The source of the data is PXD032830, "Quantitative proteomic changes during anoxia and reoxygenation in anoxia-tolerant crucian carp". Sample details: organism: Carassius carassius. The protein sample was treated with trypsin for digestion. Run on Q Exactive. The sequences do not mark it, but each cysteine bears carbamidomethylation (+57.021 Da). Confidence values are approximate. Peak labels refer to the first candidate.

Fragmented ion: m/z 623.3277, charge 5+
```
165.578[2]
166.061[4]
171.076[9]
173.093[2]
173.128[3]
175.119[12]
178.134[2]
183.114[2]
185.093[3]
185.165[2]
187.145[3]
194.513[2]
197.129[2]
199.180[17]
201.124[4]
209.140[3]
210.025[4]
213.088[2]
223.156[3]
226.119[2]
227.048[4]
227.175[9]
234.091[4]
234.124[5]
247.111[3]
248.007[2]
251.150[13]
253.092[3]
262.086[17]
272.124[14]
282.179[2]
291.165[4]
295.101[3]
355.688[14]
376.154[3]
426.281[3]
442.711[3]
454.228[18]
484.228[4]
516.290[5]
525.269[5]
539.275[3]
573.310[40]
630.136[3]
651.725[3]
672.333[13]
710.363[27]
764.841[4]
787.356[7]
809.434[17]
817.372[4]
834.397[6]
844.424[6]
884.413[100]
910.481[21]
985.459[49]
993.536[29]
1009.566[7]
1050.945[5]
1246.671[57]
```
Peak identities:
175.119: y1+
199.180: a2+
227.175: b2+
355.688: y7++
516.290: y5+
573.310: y6+
710.363: y7+
809.434: y8+
910.481: y9+
1009.566: y10+
Likeliest peptide: ILLDHGQEHTVETSHGVLHVTVHGAGNVR (90%)
Monoisotopic mass: 3111.5962 Da | Error: +1.9 ppm | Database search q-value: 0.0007 | Residues whose order the peaks leave open: L3-H19, A25-V28